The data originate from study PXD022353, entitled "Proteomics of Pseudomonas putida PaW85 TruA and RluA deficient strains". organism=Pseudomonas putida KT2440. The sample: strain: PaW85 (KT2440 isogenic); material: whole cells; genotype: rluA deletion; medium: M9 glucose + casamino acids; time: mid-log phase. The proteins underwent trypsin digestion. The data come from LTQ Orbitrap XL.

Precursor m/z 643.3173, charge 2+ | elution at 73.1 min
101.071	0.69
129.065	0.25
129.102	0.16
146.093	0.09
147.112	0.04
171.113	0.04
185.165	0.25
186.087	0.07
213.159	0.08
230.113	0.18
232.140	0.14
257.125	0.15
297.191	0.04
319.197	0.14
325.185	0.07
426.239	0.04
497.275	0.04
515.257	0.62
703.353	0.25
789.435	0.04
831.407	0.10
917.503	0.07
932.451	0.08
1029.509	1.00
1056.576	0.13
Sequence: AGQPTQGEWVGR
Posterior probability: 0.99
Alternative assignments: -
Modified residues: none | Cleavages seen: 6 of 11 | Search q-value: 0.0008 | From protein: Cytochrome c-type biogenesis protein (cycH, A0A140FWM3) | Protein's organism: Pseudomonas putida | Residues whose order the peaks leave open: A1-G2, G7-V10, G11-R12
Annotation:
- 101.071: a2
- 129.065: b2
- 186.087: internal GQ
- 230.113: internal TQ
- 232.140: y2
- 257.125: b3
- 515.257: y9++
- 703.353: y6
- 831.407: y7
- 932.451: y8
- 1029.509: y9